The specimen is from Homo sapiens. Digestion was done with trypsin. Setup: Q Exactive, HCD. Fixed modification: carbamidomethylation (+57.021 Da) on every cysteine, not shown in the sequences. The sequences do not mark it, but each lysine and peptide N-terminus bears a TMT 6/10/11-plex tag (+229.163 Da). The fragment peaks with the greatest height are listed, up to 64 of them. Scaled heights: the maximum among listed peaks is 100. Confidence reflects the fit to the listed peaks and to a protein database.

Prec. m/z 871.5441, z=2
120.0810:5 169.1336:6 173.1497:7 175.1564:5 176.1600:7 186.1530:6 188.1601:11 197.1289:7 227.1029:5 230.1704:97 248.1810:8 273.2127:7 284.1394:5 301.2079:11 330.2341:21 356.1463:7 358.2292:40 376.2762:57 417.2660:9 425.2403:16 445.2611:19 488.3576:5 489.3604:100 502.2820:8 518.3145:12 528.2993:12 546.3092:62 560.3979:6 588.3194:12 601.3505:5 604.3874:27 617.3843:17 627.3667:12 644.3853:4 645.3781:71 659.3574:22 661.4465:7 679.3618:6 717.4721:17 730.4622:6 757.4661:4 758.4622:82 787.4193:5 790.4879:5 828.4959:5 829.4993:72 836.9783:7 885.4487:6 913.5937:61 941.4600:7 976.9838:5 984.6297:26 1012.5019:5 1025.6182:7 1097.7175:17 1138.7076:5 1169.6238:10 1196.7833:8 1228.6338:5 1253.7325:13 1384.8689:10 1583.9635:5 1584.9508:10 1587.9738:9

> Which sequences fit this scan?
QSTVLAPVIDLK 0.99

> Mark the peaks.
m/z 376.2762: y1 +K
m/z 489.3604: y2 +L
m/z 604.3874: y3 +D
m/z 717.4721: y4 +I
m/z 913.5937: y6 +PV
m/z 984.6297: y7 +A
m/z 1097.7175: y8 +L
m/z 1196.7833: y9 +V
m/z 1384.8689: y11 +ST
m/z 358.2292: b1 +Q
m/z 445.2611: b2 +S
m/z 546.3092: b3 +T
m/z 645.3781: b4 +V
m/z 758.4622: b5 +L
m/z 829.4993: b6 +A
m/z 1025.6182: b8 +PV
m/z 1138.7076: b9 +I
m/z 1253.7325: b10 +D
m/z 528.2993: b3-H2O
m/z 627.3667: b4-H2O
m/z 330.2341: a1
m/z 417.2660: a2
m/z 518.3145: a3
m/z 617.3843: a4
m/z 730.4622: a5
m/z 169.1336: internal PV-CO
m/z 197.1289: internal PV
m/z 425.2403: internal PVID
m/z 230.1704: intact tag
Likely also present: AYTNFDAERDALNIETAIK, charge 3, m/z 871.80; its peaks: y3 560.3979, y4 661.4465, b4 679.3618, y5 790.4879, b6 941.4600, b7 1012.5019